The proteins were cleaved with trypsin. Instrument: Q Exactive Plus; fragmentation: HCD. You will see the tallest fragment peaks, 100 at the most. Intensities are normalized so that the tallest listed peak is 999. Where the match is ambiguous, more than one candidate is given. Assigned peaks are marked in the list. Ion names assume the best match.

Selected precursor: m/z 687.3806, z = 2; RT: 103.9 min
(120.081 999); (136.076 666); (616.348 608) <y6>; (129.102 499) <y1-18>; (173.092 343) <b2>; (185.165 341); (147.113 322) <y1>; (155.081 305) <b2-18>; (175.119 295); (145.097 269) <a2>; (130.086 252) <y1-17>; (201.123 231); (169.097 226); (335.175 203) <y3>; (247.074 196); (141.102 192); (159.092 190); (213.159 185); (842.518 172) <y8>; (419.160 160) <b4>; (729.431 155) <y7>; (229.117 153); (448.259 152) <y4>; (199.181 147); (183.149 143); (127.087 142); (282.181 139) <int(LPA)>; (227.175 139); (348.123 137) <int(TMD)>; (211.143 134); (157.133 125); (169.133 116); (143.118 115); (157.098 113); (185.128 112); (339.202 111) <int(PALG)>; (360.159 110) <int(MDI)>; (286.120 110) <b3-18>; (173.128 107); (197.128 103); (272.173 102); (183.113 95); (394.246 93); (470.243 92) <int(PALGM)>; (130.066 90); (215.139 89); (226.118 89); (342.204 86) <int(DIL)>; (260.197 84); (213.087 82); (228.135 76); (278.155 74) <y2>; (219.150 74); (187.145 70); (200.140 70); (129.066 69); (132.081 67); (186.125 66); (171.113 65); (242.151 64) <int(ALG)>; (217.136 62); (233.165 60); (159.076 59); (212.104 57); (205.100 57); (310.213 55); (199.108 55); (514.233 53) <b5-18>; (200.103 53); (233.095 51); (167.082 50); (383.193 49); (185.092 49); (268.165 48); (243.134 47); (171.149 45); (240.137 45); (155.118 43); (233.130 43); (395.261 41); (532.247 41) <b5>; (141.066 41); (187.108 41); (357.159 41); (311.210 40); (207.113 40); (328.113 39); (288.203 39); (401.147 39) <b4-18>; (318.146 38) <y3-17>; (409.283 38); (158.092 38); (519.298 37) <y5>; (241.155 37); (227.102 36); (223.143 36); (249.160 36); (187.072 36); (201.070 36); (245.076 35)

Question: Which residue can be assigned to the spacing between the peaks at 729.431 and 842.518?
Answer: A difference of 113.087 is observed; it matches leucine or isoleucine (L/I), residue mass 113.084.

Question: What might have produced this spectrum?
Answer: ATMDILLPALGMK
Conf.: confident, 99%
Next best: none